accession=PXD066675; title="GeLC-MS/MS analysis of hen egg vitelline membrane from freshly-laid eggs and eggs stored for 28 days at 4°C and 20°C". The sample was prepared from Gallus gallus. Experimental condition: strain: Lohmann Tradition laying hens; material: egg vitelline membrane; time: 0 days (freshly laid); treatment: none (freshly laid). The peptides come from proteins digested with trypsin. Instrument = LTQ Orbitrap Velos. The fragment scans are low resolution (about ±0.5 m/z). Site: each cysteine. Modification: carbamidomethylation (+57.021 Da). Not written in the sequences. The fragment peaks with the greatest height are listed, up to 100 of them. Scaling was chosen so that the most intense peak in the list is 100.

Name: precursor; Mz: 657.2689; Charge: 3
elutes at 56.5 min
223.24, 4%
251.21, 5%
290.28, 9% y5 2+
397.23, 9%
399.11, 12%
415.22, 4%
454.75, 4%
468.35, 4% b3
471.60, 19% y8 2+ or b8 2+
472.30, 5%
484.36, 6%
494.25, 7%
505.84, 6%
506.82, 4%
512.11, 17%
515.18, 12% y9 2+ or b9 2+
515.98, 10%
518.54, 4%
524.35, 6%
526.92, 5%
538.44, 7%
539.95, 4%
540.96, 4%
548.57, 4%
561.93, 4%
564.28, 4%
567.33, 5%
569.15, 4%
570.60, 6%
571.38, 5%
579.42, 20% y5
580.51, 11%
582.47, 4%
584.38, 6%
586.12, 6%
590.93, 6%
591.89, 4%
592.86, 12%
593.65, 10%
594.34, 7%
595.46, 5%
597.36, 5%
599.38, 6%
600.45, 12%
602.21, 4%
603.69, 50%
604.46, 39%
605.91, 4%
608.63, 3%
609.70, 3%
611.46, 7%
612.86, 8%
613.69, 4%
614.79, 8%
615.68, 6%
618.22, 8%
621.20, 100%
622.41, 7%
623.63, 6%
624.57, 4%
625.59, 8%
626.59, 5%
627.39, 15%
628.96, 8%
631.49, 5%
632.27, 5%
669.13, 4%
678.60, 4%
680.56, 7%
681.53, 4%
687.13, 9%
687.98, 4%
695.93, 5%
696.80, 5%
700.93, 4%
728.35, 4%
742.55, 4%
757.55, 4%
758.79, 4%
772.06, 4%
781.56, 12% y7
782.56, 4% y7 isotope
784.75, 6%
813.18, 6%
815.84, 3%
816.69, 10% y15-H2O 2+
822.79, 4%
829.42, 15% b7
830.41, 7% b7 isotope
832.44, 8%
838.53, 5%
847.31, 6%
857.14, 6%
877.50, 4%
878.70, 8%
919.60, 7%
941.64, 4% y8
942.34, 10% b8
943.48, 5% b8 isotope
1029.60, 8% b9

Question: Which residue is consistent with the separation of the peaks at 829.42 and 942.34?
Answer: The gap equals 112.92 and corresponds to leucine or isoleucine (L/I), which has a residue mass of 113.08.

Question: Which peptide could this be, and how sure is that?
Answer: CCFSGCGLSCTTPYTAK, 0.99

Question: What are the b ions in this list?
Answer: b3, b7, b8 and b9.